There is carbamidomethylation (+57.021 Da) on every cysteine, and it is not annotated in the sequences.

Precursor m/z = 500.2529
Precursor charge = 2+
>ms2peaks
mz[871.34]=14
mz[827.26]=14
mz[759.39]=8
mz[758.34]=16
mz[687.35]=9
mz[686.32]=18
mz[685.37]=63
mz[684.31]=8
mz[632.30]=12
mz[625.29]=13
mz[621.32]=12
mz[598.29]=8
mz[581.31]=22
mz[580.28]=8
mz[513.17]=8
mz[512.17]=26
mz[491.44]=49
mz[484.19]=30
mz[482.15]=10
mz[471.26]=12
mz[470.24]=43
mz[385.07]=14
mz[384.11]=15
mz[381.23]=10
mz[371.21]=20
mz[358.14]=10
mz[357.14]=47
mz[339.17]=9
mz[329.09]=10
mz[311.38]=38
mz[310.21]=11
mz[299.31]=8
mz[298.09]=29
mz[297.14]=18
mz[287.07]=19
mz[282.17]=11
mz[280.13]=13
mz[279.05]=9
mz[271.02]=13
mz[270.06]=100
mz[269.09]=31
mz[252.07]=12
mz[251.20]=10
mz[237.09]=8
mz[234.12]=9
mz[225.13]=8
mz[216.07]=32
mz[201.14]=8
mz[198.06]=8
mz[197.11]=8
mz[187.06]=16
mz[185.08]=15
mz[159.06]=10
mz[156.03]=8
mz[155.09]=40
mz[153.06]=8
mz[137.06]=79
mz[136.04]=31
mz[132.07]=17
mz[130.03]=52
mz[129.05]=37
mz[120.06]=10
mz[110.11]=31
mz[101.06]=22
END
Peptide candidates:
  QWSQLSDK[+8.0142] - 99%
Mods: a heavy SILAC label on K8 | Molecular formula: C37[13C]6H66N10[15N]2O15 | Calculated monoisotopic mass: 998.4913 Da | Backbone bonds with an ion: 7 of 7 | From protein: Nucleolar transcription factor 1 (UBTF, P17480) | Residues: 233-240 | Protein's organism: Homo sapiens | Precursor neutral mass: 998.491 Da | Residues the ladder does not order: none
Matched peaks: a(1) at 101.06 | y(1)-H2O at 137.06 | y(1) at 155.09 | W immonium at 159.06 | y(2)-H2O at 252.07 | y(2) at 270.06 | a(2) at 287.07 | b(2)-H2O at 297.14 | b(2)-NH3 at 298.09 | y(3)-H2O at 339.17 | y(3) at 357.14 | y(3) M+1 at 358.14 | b(3)-H2O at 384.11 | y(4) at 470.24 | y(4) M+1 at 471.26 | parent-H2O^2 at 491.44 | b(4)-H2O at 512.17 | y(5)-H2O at 580.28 | y(5)-NH3 at 581.31 | y(5) at 598.29 | b(5)-H2O at 625.29 | y(6) at 685.37 | y(6) M+1 at 686.32 | b(7)-H2O at 827.26 | y(7) at 871.34

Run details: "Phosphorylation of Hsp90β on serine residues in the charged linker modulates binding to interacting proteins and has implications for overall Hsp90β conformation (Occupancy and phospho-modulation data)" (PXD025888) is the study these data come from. Organism of origin: Homo sapiens. The instrument in this experiment was Orbitrap Fusion. The fragment scans are low resolution (about ±0.5 m/z).